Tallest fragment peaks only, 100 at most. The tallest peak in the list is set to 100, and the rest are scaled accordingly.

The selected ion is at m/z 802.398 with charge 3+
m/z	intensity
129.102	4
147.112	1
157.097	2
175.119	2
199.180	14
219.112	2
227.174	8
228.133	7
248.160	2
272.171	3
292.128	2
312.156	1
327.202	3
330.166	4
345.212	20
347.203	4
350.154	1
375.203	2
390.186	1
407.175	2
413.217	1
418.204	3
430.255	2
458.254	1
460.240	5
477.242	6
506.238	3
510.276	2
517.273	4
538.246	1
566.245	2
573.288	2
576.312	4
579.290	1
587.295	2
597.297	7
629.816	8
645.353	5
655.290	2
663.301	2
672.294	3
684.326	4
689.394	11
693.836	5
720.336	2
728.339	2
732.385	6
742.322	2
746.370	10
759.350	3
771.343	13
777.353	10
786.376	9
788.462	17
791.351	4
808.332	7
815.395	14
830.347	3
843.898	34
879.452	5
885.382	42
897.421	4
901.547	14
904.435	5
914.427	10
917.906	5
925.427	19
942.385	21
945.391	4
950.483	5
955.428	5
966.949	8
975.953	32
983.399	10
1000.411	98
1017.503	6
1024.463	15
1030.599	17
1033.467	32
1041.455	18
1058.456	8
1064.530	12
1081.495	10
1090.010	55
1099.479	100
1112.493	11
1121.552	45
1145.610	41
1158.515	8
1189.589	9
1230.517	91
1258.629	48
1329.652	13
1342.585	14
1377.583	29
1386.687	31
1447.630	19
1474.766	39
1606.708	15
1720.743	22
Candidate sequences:
* IIIDTYGGWGAHGGGAFSGKDPTK (99%)
Modified residues: none | Explained intensity: 30% | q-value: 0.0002 | Protein match: S-adenosylmethionine synthase (PPAR00522_LOCUS7771, A0A7S0YBR9) | Protein positions: 257-280 | Precursor neutral mass: 2404.172 Da
Fragment assignments: 1090.010 = y22 2+, 1121.552 = y12, 843.898 = y18 2+, 975.953 = y20 2+, 1033.467 = y21 2+, 345.212 = y3, 925.427 = y19 2+, 1024.463 = y21-H2O 2+, 815.395 = y17 2+, 199.180 = a2, 1329.652 = y14, 1064.530 = y11, 1081.495 = y22-NH3 2+, 629.816 = y13 2+, 227.174 = b2, 966.949 = y20-H2O 2+, 732.385 = y7, 460.240 = y4, 693.836 = y15 2+, 879.452 = y8, 950.483 = y9, 645.353 = y6, 129.102 = y1-H2O, 330.166 = internal IDT, 327.202 = y3-H2O, 292.128 = internal FSG, 248.160 = y2, 147.112 = y1, 312.156 = internal IDT-H2O
Probable co-eluting peptide: KSEIDEIVLVGGSTR (2+), giving 175.119 = y1, 477.242 = y5, 573.288 = b5, 576.312 = y6, 689.394 = y7, 788.462 = y8, 901.547 = y9, 1145.610 = y11, 1474.766 = y14

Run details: This one is from Polytomella sp. SAG 198.80. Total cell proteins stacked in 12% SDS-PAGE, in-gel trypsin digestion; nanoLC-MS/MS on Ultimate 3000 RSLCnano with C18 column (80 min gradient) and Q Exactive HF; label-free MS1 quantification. Sample details: strain: SAG 198.80; material: cells; medium: HBP medium with butyrate (1 gC/L); time: exponential growth phase. The digesting enzyme was trypsin. The instrument was Q Exactive HF.